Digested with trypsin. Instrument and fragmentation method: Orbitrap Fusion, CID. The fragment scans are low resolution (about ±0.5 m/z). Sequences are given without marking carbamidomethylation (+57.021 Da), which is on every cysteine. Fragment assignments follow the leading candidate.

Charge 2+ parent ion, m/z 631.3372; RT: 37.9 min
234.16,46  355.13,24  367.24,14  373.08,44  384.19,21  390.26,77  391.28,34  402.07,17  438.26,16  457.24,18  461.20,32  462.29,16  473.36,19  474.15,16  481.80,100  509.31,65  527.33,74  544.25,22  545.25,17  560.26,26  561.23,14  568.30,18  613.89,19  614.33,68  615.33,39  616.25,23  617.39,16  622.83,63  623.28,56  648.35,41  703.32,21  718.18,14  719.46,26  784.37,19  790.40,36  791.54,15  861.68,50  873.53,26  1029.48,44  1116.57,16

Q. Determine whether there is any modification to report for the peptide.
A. No.

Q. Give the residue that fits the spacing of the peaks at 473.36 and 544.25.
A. The interval measures 70.89 and matches alanine (A), residue mass 71.04.

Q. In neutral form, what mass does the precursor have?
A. Using (m/z − 1.00728) × 2, the mass is 1260.660 Da.

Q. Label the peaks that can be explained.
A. 234.16 [y2] | 390.26 [y4] | 461.20 [y5] | 402.07 [b5] | 473.36 [b6] | 544.25 [b7] | 457.24 [y11-H2O++] | 384.19 [b5-H2O] | 560.26 [y6 or y13++] | 623.28 [precursor-NH3++]

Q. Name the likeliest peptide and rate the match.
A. AATSAAAASVAGVSK [0.99]